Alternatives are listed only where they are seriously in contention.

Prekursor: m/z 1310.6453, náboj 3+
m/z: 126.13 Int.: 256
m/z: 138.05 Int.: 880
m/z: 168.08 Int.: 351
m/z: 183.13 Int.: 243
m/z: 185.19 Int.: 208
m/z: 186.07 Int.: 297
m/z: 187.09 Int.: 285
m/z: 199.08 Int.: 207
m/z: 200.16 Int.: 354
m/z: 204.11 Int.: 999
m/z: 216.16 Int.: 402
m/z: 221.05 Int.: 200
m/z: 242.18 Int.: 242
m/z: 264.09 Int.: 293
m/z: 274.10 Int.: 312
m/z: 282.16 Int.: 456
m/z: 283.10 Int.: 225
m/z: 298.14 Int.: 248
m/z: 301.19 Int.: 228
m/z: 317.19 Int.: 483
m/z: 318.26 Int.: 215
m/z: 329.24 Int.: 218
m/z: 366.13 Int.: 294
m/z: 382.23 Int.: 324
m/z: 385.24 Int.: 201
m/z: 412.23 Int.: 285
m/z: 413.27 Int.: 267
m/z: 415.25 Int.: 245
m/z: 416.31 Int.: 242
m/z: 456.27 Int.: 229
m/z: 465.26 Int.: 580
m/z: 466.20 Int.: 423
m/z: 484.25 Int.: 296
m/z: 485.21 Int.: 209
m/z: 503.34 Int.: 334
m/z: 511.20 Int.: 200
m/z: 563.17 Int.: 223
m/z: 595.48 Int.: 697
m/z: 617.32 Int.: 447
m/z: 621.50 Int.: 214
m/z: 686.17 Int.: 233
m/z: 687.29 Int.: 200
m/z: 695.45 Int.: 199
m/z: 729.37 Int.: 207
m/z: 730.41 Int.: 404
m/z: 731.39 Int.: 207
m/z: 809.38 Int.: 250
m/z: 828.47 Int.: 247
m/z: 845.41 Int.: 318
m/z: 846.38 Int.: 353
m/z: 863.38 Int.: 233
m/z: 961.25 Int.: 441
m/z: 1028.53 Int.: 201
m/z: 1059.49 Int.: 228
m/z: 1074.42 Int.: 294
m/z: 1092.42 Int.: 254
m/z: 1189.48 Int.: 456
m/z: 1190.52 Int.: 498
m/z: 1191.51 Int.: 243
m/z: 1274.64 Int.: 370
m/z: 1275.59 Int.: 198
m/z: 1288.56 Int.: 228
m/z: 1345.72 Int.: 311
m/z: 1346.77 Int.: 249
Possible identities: {"MIHT(+79.97)PDADLDVTNILQADEPTTLATNTLDLNSVLGK": "high"}
Monoisotopic mass: 3928.9017 Da | Error: +3.1 ppm | Bonds covered: 18 of 35 | Order taken from the database: M1-H3, P5-A7, N13-L23, T25-N26, T27-L28, G35-K36
Ion assignments:
m/z: 126.13 Int.: 256 unknown
m/z: 138.05 Int.: 880 unknown
m/z: 168.08 Int.: 351 unknown
m/z: 183.13 Int.: 243 unknown
m/z: 185.19 Int.: 208 unknown
m/z: 186.07 Int.: 297 y2-18
m/z: 187.09 Int.: 285 unknown
m/z: 199.08 Int.: 207 unknown
m/z: 200.16 Int.: 354 unknown
m/z: 204.11 Int.: 999 y2
m/z: 216.16 Int.: 402 unknown
m/z: 221.05 Int.: 200 unknown
m/z: 242.18 Int.: 242 unknown
m/z: 264.09 Int.: 293 unknown
m/z: 274.10 Int.: 312 unknown
m/z: 282.16 Int.: 456 unknown
m/z: 283.10 Int.: 225 unknown
m/z: 298.14 Int.: 248 unknown
m/z: 301.19 Int.: 228 unknown
m/z: 317.19 Int.: 483 y3
m/z: 318.26 Int.: 215 unknown
m/z: 329.24 Int.: 218 unknown
m/z: 366.13 Int.: 294 unknown
m/z: 382.23 Int.: 324 b3
m/z: 385.24 Int.: 201 unknown
m/z: 412.23 Int.: 285 unknown
m/z: 413.27 Int.: 267 unknown
m/z: 415.25 Int.: 245 unknown
m/z: 416.31 Int.: 242 y4
m/z: 456.27 Int.: 229 unknown
m/z: 465.26 Int.: 580 b4-98
m/z: 466.20 Int.: 423 unknown
m/z: 484.25 Int.: 296 unknown
m/z: 485.21 Int.: 209 unknown
m/z: 503.34 Int.: 334 y5
m/z: 511.20 Int.: 200 unknown
m/z: 563.17 Int.: 223 b4
m/z: 595.48 Int.: 697 b10^2+
m/z: 617.32 Int.: 447 y6
m/z: 621.50 Int.: 214 unknown
m/z: 686.17 Int.: 233 unknown
m/z: 687.29 Int.: 200 unknown
m/z: 695.45 Int.: 199 b12^2+
m/z: 729.37 Int.: 207 unknown
m/z: 730.41 Int.: 404 y7
m/z: 731.39 Int.: 207 y7 isotope
m/z: 809.38 Int.: 250 unknown
m/z: 828.47 Int.: 247 y8-17
m/z: 845.41 Int.: 318 y8
m/z: 846.38 Int.: 353 b7
m/z: 863.38 Int.: 233 b8-98
m/z: 961.25 Int.: 441 b8
m/z: 1028.53 Int.: 201 unknown
m/z: 1059.49 Int.: 228 y10
m/z: 1074.42 Int.: 294 b9
m/z: 1092.42 Int.: 254 unknown
m/z: 1189.48 Int.: 456 b10
m/z: 1190.52 Int.: 498 b11-98
m/z: 1191.51 Int.: 243 b11-98 isotope
m/z: 1274.64 Int.: 370 y12
m/z: 1275.59 Int.: 198 y12 isotope
m/z: 1288.56 Int.: 228 b11
m/z: 1345.72 Int.: 311 y13
m/z: 1346.77 Int.: 249 y13 isotope

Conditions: The sample comes from Mus musculus. Analysis was carried out on Orbitrap Fusion Lumos. MS2 resolution: low (0.5 m/z tolerance).